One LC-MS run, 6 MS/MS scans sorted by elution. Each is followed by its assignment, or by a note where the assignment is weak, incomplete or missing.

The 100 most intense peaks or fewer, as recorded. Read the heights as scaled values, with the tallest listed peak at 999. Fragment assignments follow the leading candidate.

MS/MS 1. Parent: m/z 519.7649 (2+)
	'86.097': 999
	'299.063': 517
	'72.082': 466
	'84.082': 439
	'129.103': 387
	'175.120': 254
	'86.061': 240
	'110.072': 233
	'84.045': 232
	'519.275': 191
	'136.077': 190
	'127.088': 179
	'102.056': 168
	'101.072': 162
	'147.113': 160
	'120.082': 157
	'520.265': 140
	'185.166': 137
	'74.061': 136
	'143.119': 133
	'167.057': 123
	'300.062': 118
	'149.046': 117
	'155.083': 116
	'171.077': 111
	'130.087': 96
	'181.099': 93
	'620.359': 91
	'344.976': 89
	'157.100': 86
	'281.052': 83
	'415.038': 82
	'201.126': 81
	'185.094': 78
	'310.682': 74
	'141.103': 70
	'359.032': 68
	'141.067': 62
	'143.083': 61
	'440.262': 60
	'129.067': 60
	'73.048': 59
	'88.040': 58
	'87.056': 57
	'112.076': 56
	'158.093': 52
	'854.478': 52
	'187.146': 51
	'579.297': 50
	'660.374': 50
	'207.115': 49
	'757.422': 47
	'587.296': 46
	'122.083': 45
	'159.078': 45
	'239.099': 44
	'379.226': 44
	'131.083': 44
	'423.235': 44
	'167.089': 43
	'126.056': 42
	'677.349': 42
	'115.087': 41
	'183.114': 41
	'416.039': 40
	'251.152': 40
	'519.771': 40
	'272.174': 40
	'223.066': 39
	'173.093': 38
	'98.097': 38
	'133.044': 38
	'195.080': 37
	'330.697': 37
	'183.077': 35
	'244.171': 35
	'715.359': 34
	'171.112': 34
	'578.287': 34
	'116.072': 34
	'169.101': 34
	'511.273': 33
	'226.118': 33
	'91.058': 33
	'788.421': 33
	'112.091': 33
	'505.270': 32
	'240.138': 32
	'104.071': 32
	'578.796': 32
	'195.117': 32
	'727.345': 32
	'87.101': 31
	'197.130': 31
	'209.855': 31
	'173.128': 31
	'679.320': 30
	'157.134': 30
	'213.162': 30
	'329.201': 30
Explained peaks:
  84.05 imm Q-NH3
  86.10 imm L/I
  87.10 imm L/I M+1
  88.04 imm D
  101.07 a1
  110.07 imm H
  158.09 y1-NH3
  175.12 y1
  226.12 b2
  578.29 b6-H2O
  727.35 b7
Proposed peptide: QPADLAMHR (confidence 0.35)

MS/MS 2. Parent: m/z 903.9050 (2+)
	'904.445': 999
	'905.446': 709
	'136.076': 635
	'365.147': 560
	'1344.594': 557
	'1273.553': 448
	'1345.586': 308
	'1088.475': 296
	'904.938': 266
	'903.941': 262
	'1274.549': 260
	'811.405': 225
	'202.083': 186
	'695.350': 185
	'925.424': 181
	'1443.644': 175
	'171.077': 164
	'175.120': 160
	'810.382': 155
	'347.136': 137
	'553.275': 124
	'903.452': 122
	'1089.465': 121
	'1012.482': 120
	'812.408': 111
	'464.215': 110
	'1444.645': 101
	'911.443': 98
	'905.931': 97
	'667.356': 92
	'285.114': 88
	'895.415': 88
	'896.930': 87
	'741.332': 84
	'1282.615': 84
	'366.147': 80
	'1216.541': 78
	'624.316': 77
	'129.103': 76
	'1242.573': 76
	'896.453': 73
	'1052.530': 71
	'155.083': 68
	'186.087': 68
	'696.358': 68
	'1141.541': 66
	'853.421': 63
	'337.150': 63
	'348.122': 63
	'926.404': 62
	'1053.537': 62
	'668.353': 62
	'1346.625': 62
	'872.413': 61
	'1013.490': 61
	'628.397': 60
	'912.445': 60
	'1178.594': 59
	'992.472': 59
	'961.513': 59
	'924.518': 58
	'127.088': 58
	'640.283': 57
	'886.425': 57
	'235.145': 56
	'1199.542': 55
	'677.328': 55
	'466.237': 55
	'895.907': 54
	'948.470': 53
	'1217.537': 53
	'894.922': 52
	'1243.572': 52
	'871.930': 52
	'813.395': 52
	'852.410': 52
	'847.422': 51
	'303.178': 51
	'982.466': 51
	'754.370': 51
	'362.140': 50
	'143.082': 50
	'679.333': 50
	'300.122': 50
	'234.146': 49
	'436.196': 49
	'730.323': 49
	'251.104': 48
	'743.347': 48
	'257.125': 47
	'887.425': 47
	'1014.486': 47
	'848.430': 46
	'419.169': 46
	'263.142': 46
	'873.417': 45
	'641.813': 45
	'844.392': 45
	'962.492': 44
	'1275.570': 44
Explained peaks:
  129.10 y1-H2O
  136.08 imm Y
  234.15 y2
  362.14 b3-H2O
  640.28 y5
  677.33 y6-CH4SO
  741.33 y6
  911.44 y8
  912.45 y8 M+1
  1012.48 y9
  1013.49 y9 M+1
  1014.49 y9 M+2
  1141.54 y10
  1242.57 y11
  1243.57 y11 M+1
Proposed peptide: ESYGQTETGLTC[Carbamidomethyl]M[Oxidation]VSK (confidence 0.90)
Chemical formula: C73H119N19O30S2; Protein match: Acyl-coenzyme A synthetase ACSM2A, mitochondrial (ACSM2A, Q08AH3); Protein's organism: Homo sapiens; Order not shown by the fragments: E1-Q5, G9-L10, C12-V14, S15-K16

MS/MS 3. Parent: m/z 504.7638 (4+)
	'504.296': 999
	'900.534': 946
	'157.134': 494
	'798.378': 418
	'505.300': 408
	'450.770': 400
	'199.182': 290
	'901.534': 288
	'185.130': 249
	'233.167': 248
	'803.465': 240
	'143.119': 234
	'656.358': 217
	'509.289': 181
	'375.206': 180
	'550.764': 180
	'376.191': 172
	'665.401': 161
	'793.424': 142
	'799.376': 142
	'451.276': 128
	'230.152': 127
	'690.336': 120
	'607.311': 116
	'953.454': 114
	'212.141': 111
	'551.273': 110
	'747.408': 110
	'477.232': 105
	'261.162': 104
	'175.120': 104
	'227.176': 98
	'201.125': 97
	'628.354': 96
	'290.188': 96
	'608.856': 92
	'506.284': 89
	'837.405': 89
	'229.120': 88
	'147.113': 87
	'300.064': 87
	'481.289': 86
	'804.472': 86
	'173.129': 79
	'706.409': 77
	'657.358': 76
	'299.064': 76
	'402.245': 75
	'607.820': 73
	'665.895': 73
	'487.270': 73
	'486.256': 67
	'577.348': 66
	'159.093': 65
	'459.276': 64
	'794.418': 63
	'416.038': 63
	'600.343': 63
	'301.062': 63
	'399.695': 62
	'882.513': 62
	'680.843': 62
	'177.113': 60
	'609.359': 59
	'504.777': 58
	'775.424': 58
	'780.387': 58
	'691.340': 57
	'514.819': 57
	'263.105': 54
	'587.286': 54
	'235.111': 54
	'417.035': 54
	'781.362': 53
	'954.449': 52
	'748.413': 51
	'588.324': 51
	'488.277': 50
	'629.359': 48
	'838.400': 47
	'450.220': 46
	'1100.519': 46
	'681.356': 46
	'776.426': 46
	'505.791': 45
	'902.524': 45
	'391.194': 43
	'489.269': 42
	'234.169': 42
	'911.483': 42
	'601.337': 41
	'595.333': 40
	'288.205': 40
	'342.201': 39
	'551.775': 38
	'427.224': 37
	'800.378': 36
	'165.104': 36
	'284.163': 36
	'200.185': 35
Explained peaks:
  175.12 y1
  402.25 y3
  450.22 y8-NH3++
  780.39 y14++
  837.41 y15++
  1100.52 b10
Proposed peptide: LTQNADC[Carbamidomethyl]VVVLDNTALNR (confidence 0.50)

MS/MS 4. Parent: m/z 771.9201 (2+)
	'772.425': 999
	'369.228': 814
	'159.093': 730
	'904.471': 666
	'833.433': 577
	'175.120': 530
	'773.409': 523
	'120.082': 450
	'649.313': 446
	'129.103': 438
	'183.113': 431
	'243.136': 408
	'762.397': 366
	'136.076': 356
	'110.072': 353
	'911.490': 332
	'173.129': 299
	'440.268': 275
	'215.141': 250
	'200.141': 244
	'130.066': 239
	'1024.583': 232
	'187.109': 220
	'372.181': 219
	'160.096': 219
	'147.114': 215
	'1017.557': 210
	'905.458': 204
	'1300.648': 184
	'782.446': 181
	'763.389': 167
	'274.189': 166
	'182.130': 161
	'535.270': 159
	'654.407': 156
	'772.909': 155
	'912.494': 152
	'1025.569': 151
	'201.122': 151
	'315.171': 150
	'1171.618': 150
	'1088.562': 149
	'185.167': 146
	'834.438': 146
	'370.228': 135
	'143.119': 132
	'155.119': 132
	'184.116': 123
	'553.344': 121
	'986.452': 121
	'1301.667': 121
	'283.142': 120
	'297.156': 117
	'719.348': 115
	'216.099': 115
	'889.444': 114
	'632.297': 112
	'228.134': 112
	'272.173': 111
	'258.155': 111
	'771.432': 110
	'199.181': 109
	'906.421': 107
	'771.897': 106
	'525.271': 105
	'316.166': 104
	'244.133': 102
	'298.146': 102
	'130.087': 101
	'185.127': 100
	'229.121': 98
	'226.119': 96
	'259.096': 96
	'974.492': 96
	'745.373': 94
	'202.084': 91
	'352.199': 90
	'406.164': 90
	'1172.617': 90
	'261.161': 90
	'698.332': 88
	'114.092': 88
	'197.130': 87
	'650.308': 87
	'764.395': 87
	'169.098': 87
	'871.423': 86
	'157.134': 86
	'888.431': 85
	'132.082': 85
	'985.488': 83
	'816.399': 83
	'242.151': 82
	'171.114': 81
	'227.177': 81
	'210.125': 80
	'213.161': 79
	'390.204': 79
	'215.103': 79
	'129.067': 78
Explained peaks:
  120.08 imm F
  175.12 y1
  215.14 a2
  243.14 b2
  272.17 y2
  352.20 y3-NH3
  369.23 y3
  370.23 y3 M+1
  372.18 b3
  390.20 int EFL
  406.16 int EEF
  440.27 y4
  553.34 y5
  654.41 y6
  763.39 p-NH3++
  782.45 y7
  871.42 b7-H2O
  889.44 b7
  911.49 y8
  912.49 y8 M+1
  1024.58 y9
Proposed peptide: IEEFLEQTLAPPR (confidence 0.99)
Chemical formula: C70H111N17O22; Protein match: Chloride intracellular channel protein 2 (CLIC2, O15247); Protein's organism: Homo sapiens; Order not shown by the fragments: I1-E2

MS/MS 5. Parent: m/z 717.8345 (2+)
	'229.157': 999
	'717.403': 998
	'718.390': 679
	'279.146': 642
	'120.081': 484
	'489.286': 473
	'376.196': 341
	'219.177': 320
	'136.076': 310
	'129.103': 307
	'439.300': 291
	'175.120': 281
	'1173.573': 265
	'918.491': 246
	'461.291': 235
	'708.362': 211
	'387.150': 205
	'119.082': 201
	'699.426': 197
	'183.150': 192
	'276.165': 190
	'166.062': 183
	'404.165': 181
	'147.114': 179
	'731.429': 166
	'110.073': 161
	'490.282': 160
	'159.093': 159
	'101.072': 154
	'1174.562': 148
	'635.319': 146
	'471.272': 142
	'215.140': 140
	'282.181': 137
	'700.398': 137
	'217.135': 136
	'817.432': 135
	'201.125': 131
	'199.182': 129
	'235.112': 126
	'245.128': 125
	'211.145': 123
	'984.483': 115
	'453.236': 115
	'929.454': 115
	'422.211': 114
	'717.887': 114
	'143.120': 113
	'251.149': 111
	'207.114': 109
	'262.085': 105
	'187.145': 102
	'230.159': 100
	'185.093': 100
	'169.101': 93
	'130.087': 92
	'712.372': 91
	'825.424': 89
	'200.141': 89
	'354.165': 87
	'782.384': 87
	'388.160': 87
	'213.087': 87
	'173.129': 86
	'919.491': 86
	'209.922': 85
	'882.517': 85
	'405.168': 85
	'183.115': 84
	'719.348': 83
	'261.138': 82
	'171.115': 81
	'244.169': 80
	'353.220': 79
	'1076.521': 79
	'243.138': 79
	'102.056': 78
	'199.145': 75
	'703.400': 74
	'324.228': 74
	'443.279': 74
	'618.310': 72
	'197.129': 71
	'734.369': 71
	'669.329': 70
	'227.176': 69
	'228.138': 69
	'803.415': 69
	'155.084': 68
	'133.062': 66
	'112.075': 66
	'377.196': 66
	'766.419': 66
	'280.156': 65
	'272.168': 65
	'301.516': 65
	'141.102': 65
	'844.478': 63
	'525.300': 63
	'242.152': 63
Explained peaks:
  120.08 imm F
  175.12 y1
  262.09 b2
  276.17 y2
  635.32 y5
  782.38 y6
  929.45 y7
  1076.52 y8
  1173.57 y9
Proposed peptide: TC[Carbamidomethyl]PFFFPFDTR (confidence 0.90)
Chemical formula: C69H91N15O17S; Protein match: E3 ubiquitin-protein ligase TRIP12 (TRIP12, Q14669); Protein's organism: Homo sapiens; Order not shown by the fragments: T1-C2, P7-D9

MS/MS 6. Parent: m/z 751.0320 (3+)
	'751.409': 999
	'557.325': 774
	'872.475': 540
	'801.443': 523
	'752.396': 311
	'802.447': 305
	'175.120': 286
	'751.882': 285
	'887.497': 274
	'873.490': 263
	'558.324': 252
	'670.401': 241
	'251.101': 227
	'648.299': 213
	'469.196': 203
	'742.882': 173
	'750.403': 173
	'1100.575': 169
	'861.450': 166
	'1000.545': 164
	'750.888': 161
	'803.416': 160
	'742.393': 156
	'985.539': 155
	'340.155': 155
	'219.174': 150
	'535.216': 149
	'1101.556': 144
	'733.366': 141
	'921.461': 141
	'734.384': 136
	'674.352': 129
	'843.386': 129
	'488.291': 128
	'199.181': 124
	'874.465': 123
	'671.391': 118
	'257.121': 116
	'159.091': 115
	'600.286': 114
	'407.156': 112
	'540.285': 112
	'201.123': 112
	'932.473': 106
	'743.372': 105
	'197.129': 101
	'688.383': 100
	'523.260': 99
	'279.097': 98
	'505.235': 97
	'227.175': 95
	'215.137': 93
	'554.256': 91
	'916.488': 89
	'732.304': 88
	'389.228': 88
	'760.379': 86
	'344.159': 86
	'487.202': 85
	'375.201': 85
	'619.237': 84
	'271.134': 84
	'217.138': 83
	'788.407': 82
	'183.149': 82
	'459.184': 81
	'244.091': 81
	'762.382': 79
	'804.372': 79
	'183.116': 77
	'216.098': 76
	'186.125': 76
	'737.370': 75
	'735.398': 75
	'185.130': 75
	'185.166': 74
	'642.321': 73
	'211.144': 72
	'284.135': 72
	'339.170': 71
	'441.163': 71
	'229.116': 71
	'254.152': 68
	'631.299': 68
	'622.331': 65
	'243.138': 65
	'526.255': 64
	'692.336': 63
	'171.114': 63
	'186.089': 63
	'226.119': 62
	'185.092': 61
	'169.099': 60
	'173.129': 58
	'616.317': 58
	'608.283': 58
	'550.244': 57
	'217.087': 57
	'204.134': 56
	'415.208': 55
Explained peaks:
  159.09 imm W
  175.12 y1
  251.10 a2
  279.10 b2
  344.16 int SQQ
  407.16 b3
  459.18 int SQQD
  535.22 b4
  540.29 y4-NH3
  557.33 y4
  558.32 y4 M+1
  648.30 b5
  670.40 y5
  801.44 y6
  802.45 y6 M+1
  872.48 y7
  1100.58 y9
Proposed peptide: DYQQLC[Carbamidomethyl]SQQDLAMLPWVR (confidence 0.99)
Chemical formula: C98H151N27O30S2; Protein match: Inositol oxygenase (MIOX, Q9UGB7); Protein's organism: Homo sapiens; Order not shown by the fragments: D1-Y2, C6-Q9, D10-L11, P15-V17

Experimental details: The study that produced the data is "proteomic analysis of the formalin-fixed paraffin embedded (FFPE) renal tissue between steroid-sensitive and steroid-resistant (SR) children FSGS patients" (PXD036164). The sample derives from Homo sapiens. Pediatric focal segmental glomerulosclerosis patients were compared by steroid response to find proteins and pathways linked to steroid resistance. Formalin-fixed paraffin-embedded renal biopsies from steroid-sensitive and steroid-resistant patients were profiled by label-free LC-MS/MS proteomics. FFPE sections deparaffinized (xylene, ethanol series), lysed/reduced/alkylated at 99°C, trypsin digested, C18 desalted; EASY-nLC 1200 C18 75 min gradient on Q Exactive HF-X, DDA, HCD. Sample details: material: kidney biopsy, formalin-fixed paraffin-embedded; clinical group: focal segmental glomerulosclerosis (children). The protease used was trypsin. Fragmentation type: HCD.